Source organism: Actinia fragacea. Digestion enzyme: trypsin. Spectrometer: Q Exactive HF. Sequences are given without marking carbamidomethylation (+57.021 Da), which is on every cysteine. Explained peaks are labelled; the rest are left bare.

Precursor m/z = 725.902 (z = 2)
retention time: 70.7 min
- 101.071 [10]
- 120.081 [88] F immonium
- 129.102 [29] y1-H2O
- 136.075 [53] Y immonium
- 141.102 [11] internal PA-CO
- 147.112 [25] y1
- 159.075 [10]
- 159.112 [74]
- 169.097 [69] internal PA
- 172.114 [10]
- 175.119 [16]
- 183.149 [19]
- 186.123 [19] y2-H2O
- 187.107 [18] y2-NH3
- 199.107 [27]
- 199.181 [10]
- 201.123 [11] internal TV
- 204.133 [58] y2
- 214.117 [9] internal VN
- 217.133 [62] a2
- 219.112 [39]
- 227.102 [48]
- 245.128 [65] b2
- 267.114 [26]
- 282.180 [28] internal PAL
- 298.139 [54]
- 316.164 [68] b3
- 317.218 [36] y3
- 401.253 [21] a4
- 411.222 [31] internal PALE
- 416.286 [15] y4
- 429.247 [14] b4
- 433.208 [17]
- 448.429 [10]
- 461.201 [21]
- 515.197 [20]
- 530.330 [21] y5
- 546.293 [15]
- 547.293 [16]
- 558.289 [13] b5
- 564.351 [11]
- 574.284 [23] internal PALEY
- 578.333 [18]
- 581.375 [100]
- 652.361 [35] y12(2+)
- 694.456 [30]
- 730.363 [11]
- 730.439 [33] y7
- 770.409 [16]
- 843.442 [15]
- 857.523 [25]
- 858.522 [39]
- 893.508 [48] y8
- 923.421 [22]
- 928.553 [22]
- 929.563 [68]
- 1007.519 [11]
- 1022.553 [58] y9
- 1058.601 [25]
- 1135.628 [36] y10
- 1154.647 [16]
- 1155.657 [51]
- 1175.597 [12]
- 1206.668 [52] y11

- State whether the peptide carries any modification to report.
  None to report.

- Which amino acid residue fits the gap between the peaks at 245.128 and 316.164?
  Gap: 71.036 | Match: alanine (A) | Residue mass: 71.037

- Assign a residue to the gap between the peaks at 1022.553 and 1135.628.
  The interval measures 113.075 and matches leucine or isoleucine (L/I), residue mass 113.084.

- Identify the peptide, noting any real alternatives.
  #1 FPALEYTVNVLGK, probability 99%
Probable second peptide in the scan: YMPEAYLPPVLR, charge 2, m/z 724.88; its peaks: 175.119 (y1) | 581.375 (y5) | 694.456 (y6) | 857.523 (y7) | 928.553 (y8) | 1154.647 (y10)